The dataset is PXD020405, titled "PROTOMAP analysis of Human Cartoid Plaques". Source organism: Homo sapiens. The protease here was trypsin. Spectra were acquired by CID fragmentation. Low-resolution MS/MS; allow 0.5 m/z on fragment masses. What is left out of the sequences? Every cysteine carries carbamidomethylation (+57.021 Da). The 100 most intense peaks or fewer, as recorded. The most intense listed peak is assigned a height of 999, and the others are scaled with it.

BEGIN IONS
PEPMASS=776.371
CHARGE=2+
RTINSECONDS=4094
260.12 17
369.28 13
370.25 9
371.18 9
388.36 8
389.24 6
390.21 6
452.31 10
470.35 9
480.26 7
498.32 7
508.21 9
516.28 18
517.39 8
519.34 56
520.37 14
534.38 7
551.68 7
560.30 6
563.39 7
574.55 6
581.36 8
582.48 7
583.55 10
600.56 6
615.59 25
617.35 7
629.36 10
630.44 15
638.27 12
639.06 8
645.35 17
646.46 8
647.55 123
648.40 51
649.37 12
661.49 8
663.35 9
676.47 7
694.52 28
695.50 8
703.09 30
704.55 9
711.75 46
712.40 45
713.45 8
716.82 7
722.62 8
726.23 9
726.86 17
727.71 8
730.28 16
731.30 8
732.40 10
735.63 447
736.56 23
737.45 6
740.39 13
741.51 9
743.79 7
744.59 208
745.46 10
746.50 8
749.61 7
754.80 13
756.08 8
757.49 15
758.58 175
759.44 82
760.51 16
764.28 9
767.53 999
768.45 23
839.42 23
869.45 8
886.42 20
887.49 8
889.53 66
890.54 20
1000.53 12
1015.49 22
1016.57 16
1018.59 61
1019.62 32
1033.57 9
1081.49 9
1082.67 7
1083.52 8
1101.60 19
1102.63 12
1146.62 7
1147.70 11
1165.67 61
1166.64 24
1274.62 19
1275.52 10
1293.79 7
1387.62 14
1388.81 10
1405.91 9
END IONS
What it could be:
- EEKM[Oxidation]ELQEMQLK | 50%
- EEKM[Oxidation]EIQEMQLK | 50%
Neutral mass: 1550.727 Da
Ions assigned (first sequence): 519.34 (y4) | 648.40 (y5) | 889.53 (y7) | 1018.59 (y8) | 1165.67 (y9) | 647.55 (y10(2+)) | 703.09 (y11-18(2+)) | 1015.49 (b8-18) | 758.58 (y6-18 or b6-18) | 767.53 (parent-18(2+)) | 520.37 (y4 13C) | 649.37 (y5 13C) | 890.54 (y7 13C) | 1019.62 (y8 13C) | 1166.64 (y9 13C)